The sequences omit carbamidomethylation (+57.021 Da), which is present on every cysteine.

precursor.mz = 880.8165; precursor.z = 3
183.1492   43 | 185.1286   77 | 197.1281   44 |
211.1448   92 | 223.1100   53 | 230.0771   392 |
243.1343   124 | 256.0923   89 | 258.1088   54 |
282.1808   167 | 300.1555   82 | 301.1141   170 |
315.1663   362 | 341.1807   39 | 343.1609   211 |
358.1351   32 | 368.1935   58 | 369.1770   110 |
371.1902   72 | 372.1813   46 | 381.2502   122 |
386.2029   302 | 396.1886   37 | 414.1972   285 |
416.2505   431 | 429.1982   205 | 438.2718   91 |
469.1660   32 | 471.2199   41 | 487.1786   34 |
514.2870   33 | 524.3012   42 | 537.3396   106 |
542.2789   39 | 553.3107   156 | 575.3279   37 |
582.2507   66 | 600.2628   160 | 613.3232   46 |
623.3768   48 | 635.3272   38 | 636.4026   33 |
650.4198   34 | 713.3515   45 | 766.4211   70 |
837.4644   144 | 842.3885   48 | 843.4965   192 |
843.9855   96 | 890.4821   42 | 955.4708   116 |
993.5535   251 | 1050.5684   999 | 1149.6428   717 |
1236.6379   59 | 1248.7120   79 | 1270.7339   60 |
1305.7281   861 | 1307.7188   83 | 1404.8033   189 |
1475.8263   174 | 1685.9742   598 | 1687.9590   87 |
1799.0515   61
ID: GGDLAGEIELPLAVGVVGGVANVHPTAK, almost certain, 99%
PTMs: none
Formula: C117H194N32O37
Theoretical neutral mass: 2639.4283 Da
Bond coverage: 19 of 27
Protein match: 3-hydroxy-3-methylglutaryl coenzyme A reductase (mvaA, A0A060HJ69)
Species: Nitrososphaera viennensis
Residues whose order the peaks leave open: G1-D3, P11-L12, G19-V20, N22-V23, P25-K28
Peak assignments: {"1050.5684": "y11", "1305.7281": "y14", "1149.6428": "y12", "1685.9742": "y18", "416.2505": "y4", "230.0771": "b3", "315.1663": "a4", "386.2029": "a5", "414.1972": "b5", "993.5535": "y10", "343.1609": "b4", "429.1982": "internal-GEIE", "843.4965": "y18++", "1404.8033": "y15", "1475.8263": "y16", "282.1808": "internal-PLA", "600.2628": "b7", "553.3107": "y5", "837.4644": "y8", "243.1343": "internal-EI", "381.2502": "internal-PLAV", "955.4708": "b10", "537.3396": "internal-PLAVGV", "211.1448": "internal-LP", "438.2718": "internal-PLAVG", "300.1555": "internal-DLA", "1248.7120": "y13", "185.1286": "internal-LA", "371.1902": "internal-LAGE", "766.4211": "y7", "582.2507": "b7-H2O", "1799.0515": "y19", "1236.6379": "b13", "258.1088": "internal-AGE", "842.3885": "b9", "713.3515": "b8", "183.1492": "internal-LP-CO", "471.2199": "b6", "396.1886": "b5-H2O", "575.3279": "y12++"}

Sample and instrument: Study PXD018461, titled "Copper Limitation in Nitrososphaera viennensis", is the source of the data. The sample was prepared from Nitrososphaera viennensis EN76. Digestion protease: trypsin. Mass spectrometer: Q Exactive Plus. Processing: isotope clusters collapsed and converted to charge 1; other peaks left as measured.